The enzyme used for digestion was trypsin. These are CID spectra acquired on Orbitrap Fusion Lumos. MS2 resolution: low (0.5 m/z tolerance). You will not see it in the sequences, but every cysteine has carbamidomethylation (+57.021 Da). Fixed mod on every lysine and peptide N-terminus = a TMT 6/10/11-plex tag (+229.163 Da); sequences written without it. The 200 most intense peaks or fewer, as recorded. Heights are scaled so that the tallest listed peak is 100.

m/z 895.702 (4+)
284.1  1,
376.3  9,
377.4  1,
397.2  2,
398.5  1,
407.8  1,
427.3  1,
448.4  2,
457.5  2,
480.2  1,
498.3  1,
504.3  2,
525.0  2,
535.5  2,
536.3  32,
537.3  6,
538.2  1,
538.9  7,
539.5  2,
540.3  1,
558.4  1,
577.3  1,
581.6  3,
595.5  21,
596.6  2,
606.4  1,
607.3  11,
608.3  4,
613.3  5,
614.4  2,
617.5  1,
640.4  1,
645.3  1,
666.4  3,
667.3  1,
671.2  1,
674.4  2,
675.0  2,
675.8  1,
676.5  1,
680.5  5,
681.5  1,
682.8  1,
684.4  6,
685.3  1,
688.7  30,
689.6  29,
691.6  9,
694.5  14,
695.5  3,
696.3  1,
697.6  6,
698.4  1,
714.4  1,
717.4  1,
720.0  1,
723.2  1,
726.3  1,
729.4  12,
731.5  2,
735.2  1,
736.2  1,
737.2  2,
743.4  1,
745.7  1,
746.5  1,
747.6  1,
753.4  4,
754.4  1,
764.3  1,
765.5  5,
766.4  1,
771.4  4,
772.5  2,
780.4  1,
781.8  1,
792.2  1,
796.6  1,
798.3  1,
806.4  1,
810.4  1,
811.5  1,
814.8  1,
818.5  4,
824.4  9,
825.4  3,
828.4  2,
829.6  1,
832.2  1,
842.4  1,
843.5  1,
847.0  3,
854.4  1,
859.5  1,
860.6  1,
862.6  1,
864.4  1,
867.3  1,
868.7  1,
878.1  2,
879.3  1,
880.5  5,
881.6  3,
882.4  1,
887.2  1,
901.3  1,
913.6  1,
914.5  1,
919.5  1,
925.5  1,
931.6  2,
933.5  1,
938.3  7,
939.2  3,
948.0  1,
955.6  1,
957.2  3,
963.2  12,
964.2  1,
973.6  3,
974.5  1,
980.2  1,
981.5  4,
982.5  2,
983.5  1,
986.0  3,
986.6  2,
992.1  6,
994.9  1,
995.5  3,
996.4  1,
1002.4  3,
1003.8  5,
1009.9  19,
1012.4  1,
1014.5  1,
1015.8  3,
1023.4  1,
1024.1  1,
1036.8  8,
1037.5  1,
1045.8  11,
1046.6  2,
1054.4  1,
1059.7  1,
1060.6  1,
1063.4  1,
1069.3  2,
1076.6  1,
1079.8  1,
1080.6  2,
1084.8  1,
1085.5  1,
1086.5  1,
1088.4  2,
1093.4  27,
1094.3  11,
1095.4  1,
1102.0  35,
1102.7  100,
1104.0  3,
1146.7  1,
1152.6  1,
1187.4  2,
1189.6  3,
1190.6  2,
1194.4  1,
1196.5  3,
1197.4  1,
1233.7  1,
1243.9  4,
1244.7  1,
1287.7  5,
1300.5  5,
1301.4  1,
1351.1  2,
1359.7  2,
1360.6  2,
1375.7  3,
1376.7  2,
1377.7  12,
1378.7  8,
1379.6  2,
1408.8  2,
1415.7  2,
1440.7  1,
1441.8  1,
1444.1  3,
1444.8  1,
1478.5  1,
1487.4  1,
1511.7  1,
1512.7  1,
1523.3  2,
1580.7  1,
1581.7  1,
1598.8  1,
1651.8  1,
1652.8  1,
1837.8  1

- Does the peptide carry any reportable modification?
  No.

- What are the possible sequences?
  ICHSSVYIWPSSDINTIPGELTDASACK, probability 99%

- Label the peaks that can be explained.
  376.3 [y1], 536.3 [y2], 607.3 [y3], 694.5 [y4], 765.5 [y5], 880.5 [y6], 981.5 [y7], 1377.7 [y11], 457.5 [b6^2], 1189.6 [b8], 595.5 [b8^2], 1375.7 [b9], 688.7 [b9^2], 824.4 [b12^2], 1102.0 [b17^2], 1359.7 [y11-18], 986.0 [b15-18^2], 1036.8 [b16-18^2], 1045.8 [b16^2 or y18-18^2], 1093.4 [b17-18^2 or b17-17^2], 377.4 [y1 iso1], 537.3 [y2 iso1], 608.3 [y3 iso1], 695.5 [y4 iso1], 766.4 [y5 iso1], 982.5 [y7 iso1], 1190.6 [b8 iso1], 1360.6 [y11-18 iso1], 1376.7 [b9 iso1], 1378.7 [y11 iso1]

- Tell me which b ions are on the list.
  b6, b8, b9, b12 and b17.

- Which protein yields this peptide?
  Ufm1-specific protease 2 (UFSP2, Q9NUQ7), residues 55 to 82.

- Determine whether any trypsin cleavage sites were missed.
  No missed sites.

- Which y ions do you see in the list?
  y1, y2, y3, y4, y5, y6, y7 and y11.